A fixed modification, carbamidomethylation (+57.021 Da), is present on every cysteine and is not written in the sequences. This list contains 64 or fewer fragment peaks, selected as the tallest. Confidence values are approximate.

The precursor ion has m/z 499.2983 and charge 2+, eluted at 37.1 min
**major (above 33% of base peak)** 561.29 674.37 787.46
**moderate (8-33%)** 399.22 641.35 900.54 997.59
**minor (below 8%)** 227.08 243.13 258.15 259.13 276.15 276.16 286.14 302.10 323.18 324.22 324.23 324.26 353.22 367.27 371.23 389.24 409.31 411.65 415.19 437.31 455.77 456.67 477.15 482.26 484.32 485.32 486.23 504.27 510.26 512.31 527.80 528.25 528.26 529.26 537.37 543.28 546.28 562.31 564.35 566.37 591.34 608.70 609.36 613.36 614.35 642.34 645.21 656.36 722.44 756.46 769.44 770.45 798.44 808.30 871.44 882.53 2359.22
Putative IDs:
1. PIIIGDIEK [likely, 75%]
2. PILIGDIEK [long shot, 25%]
I/L variants: identical fragment masses.
Marked peaks for the first candidate:
258.15 y2-H2O
259.13 y2-NH3
276.16 y2
286.14 int. IGD
324.23 b3
371.23 y3-H2O
389.24 y3
399.22 int. IIGD
415.19 int. GDIE
437.31 b4
504.27 y4
543.28 y5-H2O
561.29 y5
591.34 b6-H2O
609.36 b6
656.36 y6-H2O
674.37 y6
722.44 b7
769.44 y7-H2O
787.46 y7
882.53 y8-H2O
900.54 y8
997.59 prec

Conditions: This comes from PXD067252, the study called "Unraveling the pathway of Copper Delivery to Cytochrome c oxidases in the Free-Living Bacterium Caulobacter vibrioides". Taxon: Caulobacter vibrioides NA1000. Conditions of this sample: strain: NA1000; material: whole cells. Digested with trypsin. Analysis was carried out on timsTOF Pro.